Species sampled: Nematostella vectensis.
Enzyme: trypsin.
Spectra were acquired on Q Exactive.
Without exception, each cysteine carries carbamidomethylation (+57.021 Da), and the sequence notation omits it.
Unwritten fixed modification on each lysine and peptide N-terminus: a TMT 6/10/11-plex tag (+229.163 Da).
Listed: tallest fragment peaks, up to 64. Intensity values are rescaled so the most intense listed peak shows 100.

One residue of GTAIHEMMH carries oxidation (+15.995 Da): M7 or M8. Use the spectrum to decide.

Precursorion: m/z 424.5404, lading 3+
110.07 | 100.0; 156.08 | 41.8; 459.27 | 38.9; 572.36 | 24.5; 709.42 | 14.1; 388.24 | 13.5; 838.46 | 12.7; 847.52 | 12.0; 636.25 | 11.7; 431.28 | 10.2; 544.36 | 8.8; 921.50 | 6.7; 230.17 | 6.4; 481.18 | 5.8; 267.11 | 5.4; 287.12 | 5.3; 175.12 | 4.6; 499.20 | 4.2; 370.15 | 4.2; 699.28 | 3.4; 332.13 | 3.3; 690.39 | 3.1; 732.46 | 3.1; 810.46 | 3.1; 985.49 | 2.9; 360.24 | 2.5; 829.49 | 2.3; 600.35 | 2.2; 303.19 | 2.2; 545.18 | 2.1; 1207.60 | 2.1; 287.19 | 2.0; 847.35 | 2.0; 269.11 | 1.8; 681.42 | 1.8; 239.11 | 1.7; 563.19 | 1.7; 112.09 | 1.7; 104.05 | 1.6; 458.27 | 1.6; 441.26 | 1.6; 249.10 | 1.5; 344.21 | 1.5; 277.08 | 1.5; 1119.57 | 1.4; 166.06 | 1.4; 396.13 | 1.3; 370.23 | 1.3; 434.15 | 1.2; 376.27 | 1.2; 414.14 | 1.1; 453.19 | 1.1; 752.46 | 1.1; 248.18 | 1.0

The peptide is GTAIHEM[Oxidation]MH; the site is M7. The ions y2+ at 287.12 and b7+ at 985.49 fit M7 and not M8.

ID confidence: 0.99
Ions assigned:
* 104.05 = Imm-M
* 110.07 = Imm-H
* 156.08 = y1+
* 230.17 = whole tag
* 239.11 = internal HE-CO
* 249.10 = internal HE-H2O
* 267.11 = internal HE
* 269.11 = y2-H2O+
* 277.08 = internal EM[Oxidation]
* 287.12 = y2+
* 287.19 = b1+
* 360.24 = a2+
* 370.15 = y3-CH4SO+
* 370.23 = b2-H2O+
* 388.24 = b2+
* 396.13 = internal HEM[Oxidation]-H2O
* 414.14 = internal HEM[Oxidation]
* 431.28 = a3+
* 434.15 = y3+
* 441.26 = b3-H2O+
* 459.27 = b3+
* 499.20 = y4-CH4SO+
* 544.36 = a4+
* 545.18 = y4-H2O+
* 563.19 = y4+
* 572.36 = b4+
* 636.25 = y5-CH4SO+
* 681.42 = a5+
* 709.42 = b5+
* 810.46 = a6+
* 838.46 = b6+
* 921.50 = b7-CH4SO+
* 985.49 = b7+